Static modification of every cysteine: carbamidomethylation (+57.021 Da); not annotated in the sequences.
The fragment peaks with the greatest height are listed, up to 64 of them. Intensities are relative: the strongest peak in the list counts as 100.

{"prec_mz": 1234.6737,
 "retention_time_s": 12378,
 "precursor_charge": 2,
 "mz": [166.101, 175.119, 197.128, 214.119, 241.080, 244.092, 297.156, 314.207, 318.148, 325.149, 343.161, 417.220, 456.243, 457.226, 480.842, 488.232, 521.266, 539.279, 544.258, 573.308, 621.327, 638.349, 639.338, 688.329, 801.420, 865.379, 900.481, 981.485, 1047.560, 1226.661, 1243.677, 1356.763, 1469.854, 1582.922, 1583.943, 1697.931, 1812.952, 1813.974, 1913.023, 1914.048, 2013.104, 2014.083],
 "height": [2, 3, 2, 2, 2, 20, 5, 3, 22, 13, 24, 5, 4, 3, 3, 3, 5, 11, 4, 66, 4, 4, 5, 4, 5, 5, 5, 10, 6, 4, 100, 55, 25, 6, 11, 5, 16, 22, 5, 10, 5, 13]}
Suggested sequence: ENVLTVDDLILPVFVLDGVNQR, probability 99%
Molecular formula: C111H182N28O35
Calculated monoisotopic mass: 2467.3322 Da
Precursor mass error: +0.2 ppm
Backbone bonds with an ion: 16 of 21
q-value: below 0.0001
Protein match: Delta-aminolevulinic acid dehydratase (hemB, Q59643)
Species: Pseudomonas aeruginosa
Assignments:
mz,ion
175.119,y(1)
197.128,int PV
214.119,int NV
244.092,b(2)
314.207,int VLT
325.149,b(3)-H2O
343.161,b(3)
417.220,y(3)
456.243,b(4)
457.226,int DDLI
539.279,b(5)-H2O
573.308,y(5)
638.349,b(6)-H2O
639.338,b(6)-NH3
688.329,y(6)
801.420,y(7)
900.481,y(8)
981.485,b(9)-H2O
1047.560,y(9)
1226.661,y(11)-NH3
1243.677,y(11)
1356.763,y(12)
1469.854,y(13)
1582.922,y(14)
1697.931,y(15)
1812.952,y(16)
2013.104,y(18)

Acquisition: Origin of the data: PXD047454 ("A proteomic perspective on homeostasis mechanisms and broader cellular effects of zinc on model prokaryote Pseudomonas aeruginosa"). Sample species: Pseudomonas aeruginosa PAO1. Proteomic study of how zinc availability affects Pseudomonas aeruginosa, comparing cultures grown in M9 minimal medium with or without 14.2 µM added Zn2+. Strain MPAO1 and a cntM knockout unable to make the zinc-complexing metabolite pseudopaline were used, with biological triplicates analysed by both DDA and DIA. Sample details: material: cells; medium: M9 minimal medium; time: 16 h (mid-log phase). The enzyme used for digestion was trypsin. These spectra were measured on Q Exactive.